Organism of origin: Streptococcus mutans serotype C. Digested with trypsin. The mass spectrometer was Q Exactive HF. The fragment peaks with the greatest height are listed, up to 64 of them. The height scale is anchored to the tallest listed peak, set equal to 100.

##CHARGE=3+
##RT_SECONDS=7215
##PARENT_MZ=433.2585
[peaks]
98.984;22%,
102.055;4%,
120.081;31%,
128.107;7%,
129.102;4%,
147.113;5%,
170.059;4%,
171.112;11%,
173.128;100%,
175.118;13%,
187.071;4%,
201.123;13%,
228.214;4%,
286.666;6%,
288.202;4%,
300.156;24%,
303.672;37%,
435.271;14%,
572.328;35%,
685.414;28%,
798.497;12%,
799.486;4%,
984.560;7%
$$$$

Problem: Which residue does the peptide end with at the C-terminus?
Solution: Arginine (R)

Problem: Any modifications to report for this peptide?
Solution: No, nothing to report.

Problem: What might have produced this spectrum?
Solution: SILGEIIHFLR 99%

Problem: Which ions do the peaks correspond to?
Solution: 102.06: imm. E | 120.08: imm. F | 171.11: LG internal | 173.13: a(2) | 175.12: y(1) | 187.07: GE internal | 201.12: b(2) | 286.67: y(4)^2+ | 288.20: y(2) | 300.16: LGE internal | 435.27: y(3) | 572.33: y(4) | 685.41: y(5) | 798.50: y(6) | 984.56: y(8)

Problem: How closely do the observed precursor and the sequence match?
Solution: Calculated m/z: 433.2591; error: -1.3 ppm.

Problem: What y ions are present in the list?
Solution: y1, y2, y3, y4, y5, y6 and y8.